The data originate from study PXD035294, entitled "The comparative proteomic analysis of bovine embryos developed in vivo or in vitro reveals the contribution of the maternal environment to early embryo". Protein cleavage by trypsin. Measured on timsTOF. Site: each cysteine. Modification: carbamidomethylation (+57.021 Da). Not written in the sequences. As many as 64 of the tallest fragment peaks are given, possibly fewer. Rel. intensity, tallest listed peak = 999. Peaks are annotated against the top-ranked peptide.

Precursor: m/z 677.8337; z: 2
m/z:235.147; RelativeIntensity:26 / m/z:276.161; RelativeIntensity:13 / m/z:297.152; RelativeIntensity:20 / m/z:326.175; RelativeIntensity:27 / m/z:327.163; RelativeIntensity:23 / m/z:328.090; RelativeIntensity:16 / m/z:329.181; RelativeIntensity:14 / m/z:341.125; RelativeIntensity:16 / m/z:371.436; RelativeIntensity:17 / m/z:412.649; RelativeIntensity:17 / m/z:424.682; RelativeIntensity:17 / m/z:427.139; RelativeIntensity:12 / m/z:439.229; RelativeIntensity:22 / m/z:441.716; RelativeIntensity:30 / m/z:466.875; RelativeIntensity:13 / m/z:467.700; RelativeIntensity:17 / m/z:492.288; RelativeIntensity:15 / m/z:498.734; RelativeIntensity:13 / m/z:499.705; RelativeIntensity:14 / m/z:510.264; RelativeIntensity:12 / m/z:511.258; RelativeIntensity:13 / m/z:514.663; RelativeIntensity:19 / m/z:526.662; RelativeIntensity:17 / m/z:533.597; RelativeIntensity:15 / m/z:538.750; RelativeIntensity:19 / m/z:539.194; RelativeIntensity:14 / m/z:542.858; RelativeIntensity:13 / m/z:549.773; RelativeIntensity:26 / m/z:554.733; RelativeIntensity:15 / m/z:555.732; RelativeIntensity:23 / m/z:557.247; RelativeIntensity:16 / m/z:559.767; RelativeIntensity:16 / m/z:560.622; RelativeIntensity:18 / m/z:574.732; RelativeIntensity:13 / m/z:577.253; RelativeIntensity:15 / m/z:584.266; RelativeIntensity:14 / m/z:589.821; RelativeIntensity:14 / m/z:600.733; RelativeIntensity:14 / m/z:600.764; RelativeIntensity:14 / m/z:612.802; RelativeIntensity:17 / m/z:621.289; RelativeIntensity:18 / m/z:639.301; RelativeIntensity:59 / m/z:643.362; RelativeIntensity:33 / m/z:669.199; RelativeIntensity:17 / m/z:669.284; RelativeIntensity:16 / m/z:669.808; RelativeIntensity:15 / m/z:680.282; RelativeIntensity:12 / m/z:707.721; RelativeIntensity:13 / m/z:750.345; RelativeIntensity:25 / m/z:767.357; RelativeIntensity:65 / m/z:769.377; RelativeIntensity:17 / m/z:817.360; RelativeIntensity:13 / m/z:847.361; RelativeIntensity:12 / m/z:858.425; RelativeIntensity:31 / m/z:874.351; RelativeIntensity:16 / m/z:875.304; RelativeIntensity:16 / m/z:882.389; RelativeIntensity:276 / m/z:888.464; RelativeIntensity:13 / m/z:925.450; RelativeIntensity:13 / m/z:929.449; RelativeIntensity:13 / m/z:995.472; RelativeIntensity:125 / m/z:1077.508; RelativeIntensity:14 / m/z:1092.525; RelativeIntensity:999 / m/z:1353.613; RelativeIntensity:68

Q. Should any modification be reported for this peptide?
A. The answer is no.

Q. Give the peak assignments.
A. {"y2": 276.161, "y3": 439.229, "y4": 510.264, "y5": 639.301, "y6": 767.357, "y7": 882.389, "y8": 995.472, "y9": 1092.525, "y5-H2O": 621.289, "y6-NH3": 750.345, "a2": 235.147}

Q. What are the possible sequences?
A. YVPLDQEAYTR
Assignment confidence: secure

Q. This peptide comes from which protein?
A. Arachidonate--CoA ligase (SLC27A4, Q0VCQ2), residues 625 to 635.

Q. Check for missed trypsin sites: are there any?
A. None present.